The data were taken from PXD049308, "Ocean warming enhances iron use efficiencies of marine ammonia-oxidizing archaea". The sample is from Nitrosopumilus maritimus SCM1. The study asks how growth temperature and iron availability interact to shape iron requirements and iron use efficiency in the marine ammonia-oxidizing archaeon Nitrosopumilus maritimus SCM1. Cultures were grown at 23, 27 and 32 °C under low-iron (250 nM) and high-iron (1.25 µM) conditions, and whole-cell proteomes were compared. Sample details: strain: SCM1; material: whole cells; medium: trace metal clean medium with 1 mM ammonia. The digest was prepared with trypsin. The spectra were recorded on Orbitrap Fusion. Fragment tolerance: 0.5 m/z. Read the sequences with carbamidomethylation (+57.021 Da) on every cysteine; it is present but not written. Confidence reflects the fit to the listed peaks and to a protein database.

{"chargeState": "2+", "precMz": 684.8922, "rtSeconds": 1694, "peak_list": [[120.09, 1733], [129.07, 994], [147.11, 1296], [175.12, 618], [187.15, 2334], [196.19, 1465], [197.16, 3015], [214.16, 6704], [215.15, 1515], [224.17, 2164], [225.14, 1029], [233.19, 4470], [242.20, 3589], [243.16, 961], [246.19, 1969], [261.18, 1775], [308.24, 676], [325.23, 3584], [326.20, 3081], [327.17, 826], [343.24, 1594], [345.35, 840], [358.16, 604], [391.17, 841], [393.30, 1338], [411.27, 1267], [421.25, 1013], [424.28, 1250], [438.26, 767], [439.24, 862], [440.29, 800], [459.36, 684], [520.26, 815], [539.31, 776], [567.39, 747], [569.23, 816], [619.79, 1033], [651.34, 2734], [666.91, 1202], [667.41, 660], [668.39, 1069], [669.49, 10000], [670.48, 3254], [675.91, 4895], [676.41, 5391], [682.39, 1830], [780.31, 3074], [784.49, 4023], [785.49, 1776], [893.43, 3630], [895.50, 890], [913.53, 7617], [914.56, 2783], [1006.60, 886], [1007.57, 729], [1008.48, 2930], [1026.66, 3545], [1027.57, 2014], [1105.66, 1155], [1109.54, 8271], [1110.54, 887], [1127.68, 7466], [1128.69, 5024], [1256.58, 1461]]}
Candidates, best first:
1. QLTIEDPNLVVK (high, 99%)
Mods: none; Formula: C61H105N15O20; Monoisotopic mass: 1367.7660 Da; Explained intensity: 58%; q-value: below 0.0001; Observed mass: 1367.770 Da
Assigned peaks:
y1-H2O: 129.07
y1: 147.11
a2: 214.16
b2-H2O: 224.17
b2: 242.20
y2: 246.19
b3-H2O: 325.23
b3: 343.24
y3: 345.35
b4-H2O: 438.26
b4-NH3: 439.24
b5-H2O: 567.39
y6: 669.49
y6 M+1: 670.48
p-H2O 2+: 675.91
b6-H2O: 682.39
y7: 784.49
y7 M+1: 785.49
b8-H2O: 893.43
y8-H2O: 895.50
y8: 913.53
y8 M+1: 914.56
b9-H2O: 1006.60
y9: 1026.66
y9 M+1: 1027.57
b10-H2O: 1105.66
y10: 1127.68
y10 M+1: 1128.69